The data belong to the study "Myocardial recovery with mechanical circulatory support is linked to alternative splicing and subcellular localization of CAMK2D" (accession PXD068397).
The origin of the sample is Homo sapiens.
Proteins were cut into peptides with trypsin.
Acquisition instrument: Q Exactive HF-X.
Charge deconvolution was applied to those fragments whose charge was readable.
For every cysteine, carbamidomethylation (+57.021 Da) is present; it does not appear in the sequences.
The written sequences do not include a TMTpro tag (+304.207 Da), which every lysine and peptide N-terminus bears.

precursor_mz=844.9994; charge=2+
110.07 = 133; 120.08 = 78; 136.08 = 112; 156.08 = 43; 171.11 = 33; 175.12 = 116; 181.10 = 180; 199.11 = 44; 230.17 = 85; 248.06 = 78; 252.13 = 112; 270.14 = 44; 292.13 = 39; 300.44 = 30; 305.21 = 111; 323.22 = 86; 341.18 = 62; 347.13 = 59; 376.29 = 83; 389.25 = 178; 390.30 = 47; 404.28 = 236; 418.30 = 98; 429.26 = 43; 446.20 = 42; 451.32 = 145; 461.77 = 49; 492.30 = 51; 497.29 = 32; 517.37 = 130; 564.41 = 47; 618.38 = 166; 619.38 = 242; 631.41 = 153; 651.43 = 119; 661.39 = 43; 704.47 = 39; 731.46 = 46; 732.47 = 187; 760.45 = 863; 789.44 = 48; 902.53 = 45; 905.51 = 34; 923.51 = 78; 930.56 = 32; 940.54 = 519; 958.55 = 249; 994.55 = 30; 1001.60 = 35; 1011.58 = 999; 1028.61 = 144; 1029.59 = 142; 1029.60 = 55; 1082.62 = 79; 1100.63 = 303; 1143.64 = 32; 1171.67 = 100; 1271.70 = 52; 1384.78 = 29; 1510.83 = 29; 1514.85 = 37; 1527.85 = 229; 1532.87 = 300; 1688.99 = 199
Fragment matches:
y1 +R 175.12
y3 +TL 389.25
y10 1028.61
y11 +D 1143.64
y12 +Q 1271.70
b1 +I 418.30
b3 +QD 661.39
b5 +AG 789.44
b6 +L 902.53
b7 +V 1001.60
y9-NH3 940.54
y10-NH3 1011.58
b11-NH3 1384.78
a1 390.30
parent 1688.99
tag ion 305.21
Candidate peptides:
1. IQDAGLVLADTLR | secure
Modifications: only the fixed ones; Molecular formula: C68[13C]7H130N18[15N]2O23; Theoretical neutral mass: 1687.9793 Da; Precursor error: +2.9 ppm; Cleavages seen: 8 of 12; Source protein: Hydroxyacid-oxoacid transhydrogenase, mitochondrial (ADHFE1, Q8IWW8); Protein positions: 396-408; Protein's organism: Homo sapiens; Observed mass: 1687.984 Da; Residues whose order the peaks leave open: A4-G5, L8-D10, T11-L12